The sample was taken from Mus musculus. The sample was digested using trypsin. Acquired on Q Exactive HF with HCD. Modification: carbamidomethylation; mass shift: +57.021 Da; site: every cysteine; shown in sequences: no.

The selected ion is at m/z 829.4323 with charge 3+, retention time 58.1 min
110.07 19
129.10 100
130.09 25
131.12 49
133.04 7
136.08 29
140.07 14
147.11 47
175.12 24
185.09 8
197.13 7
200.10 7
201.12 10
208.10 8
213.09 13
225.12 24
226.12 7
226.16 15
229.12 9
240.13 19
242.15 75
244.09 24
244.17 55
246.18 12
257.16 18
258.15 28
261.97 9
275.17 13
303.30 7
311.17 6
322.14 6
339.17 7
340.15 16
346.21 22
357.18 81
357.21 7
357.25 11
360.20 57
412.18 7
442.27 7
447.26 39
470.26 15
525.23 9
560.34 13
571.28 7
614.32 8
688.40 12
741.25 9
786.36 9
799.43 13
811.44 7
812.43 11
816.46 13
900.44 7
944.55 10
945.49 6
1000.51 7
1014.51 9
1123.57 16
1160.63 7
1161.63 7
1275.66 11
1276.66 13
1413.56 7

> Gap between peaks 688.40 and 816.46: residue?
The spacing comes out at 128.06. That corresponds to glutamine (Q), residue mass 128.06.

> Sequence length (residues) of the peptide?
The peptide has 22 residues.

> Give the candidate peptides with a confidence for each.
LQDLQGEKDALDSEKQQITAQK
Confidence in the match: 99%

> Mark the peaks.
129.10 y1-H2O
130.09 y1-NH3
147.11 y1
200.10 int(AQ)
201.12 int(DL-CO)
225.12 b2-NH3
229.12 int(DL)
242.15 b2
244.09 int(QD)
257.16 y2-H2O
258.15 y2-NH3
275.17 y2
339.17 b3-H2O
340.15 b3-NH3
346.21 y3
357.18 b3
442.27 a4
447.26 y4
470.26 b4
560.34 y5
688.40 y6
799.43 y7-NH3
816.46 y7
944.55 y8
1000.51 y18-NH3++
1160.63 y10
1161.63 y10 iso1
1275.66 y11
1276.66 y11 iso1

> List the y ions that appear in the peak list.
y1, y2, y3, y4, y5, y6, y7, y8, y10 and y11.

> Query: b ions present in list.
b2, b3 and b4.